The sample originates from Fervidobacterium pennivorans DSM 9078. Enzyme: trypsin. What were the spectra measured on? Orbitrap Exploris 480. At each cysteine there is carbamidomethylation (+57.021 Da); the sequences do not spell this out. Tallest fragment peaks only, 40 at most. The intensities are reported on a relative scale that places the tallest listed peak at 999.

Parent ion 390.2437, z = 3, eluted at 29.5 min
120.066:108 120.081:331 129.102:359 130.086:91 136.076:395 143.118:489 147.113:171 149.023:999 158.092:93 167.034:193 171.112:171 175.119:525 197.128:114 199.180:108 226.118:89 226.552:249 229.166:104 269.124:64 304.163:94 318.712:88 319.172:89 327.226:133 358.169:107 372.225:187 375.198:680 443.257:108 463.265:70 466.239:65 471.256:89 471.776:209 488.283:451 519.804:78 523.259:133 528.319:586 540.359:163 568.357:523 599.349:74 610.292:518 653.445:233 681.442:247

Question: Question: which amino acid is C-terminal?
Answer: The residue is arginine (R).

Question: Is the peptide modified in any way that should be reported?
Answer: None.

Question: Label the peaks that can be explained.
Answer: 175.119 (y1 +R) | 304.163 (y2 +E) | 375.198 (y3 +A) | 488.283 (y4 +L) | 471.776 (y8(2+)) | 528.319 (y9(2+) +I) | 568.357 (b5) | 681.442 (b6 +I) | 158.092 (y1-NH3) | 358.169 (y3-NH3) | 471.256 (y4-NH3) | 463.265 (y8-NH3(2+)) | 519.804 (y9-NH3(2+)) | 199.180 (a2) | 540.359 (a5) | 653.445 (a6)

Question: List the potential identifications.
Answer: IIRGQILAER
Est. probability: 99%